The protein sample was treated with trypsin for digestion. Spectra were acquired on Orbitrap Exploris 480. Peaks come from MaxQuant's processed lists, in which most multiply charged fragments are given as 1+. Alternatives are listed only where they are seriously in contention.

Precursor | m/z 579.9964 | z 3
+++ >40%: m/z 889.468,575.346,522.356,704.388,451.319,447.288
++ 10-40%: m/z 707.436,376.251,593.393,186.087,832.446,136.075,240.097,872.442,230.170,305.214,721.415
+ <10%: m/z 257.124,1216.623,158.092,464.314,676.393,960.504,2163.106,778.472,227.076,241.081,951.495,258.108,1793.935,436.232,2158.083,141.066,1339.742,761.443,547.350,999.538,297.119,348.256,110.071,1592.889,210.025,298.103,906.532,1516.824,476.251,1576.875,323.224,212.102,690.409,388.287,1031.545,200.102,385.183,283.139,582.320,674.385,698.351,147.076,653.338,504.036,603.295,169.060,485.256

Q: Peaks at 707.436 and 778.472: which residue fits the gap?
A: A difference of 71.036 is observed; it matches alanine (A), residue mass 71.037.

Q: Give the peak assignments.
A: y1 +K[TMTpro] at 451.319, y2 +A at 522.356, y3 +A at 593.393, y4 +N at 707.436, y5 +A at 778.472, y7 +GA at 906.532, y9++ +EQ at 582.320, b1 +[TMTpro]-A at 376.251, b2 +A at 447.288, b3 +Q at 575.346, b4 +E at 704.388, b5 +Q at 832.446, b6 +G at 889.468, b7 +A at 960.504, b8 +A at 1031.545, b10 +NA at 1216.623, y4-NH3 at 690.409, y5-NH3 at 761.443, b6-NH3 at 872.442, a1 at 348.256, a3 at 547.350, a4 at 676.393, int. QG-CO at 158.092, int. QG at 186.087, int. AQ at 200.102, int. QE-H2O at 240.097, int. QGA at 257.124, int. QE at 258.108, cleaved tag at 305.214

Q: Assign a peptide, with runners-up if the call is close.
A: [TMTpro]-AAQEQGAANAAK[TMTpro]
Estimated confidence: confident

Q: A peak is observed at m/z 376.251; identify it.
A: Ion: b1. m/z: 376.251. Corresponds to the first residue (A), charge 1+.

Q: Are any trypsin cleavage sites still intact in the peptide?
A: None.

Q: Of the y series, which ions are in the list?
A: y1, y2, y3, y4, y5, y7 and y9.

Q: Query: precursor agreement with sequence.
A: m/z calculated: 579.9962. Resulting error: +0.4 ppm.